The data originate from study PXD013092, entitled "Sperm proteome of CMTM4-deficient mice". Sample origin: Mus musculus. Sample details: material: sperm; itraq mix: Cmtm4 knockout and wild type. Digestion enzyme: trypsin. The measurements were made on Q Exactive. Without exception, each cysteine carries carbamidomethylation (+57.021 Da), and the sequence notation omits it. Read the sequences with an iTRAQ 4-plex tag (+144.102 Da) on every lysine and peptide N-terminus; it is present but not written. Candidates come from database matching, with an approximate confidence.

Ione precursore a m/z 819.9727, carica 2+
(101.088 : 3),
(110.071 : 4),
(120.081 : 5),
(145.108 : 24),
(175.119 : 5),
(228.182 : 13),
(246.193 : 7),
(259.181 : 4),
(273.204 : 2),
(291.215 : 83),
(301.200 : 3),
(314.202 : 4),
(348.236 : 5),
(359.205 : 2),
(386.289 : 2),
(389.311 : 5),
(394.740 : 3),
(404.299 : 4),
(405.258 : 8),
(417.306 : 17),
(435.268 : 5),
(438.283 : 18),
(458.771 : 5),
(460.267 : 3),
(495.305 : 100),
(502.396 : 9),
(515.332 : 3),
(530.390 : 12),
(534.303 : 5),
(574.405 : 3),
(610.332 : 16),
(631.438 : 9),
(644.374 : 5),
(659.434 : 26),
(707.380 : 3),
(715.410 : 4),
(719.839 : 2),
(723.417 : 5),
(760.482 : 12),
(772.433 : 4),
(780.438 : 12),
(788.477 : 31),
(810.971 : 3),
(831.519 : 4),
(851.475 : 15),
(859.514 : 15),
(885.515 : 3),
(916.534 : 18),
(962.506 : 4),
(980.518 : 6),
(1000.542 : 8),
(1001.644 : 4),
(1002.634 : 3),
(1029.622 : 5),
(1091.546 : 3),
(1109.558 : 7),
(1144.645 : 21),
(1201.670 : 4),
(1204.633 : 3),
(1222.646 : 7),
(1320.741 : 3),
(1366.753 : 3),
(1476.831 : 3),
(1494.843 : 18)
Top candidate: KLEEAGLDGFK - 99%
Chemical formula: C66[13C]9H123N16[15N]3O21
Precursor mass error: -2.8 ppm
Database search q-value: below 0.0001
Protein match: Sperm acrosome-associated protein 5 (Spaca5, A2AE20)
Species: Mus musculus
Precursor neutral mass: 1637.931 Da
What each peak is:
291.215: y1
438.283: y2
495.305: y3
610.332: y4
723.417: y5
780.438: y6
851.475: y7
980.518: y8
1109.558: y9
1222.646: y10
417.306: b1
530.390: b2
659.434: b3
788.477: b4
859.514: b5
916.534: b6
458.771: b6^2
1029.622: b7
1144.645: b8
1201.670: b9
273.204: y1-18
962.506: y8-18
1091.546: y9-18
1204.633: y10-18
389.311: a1
502.396: a2
631.438: a3
760.482: a4
831.519: a5
810.971: parent-18^2
120.081: imm. F
145.108: intact tag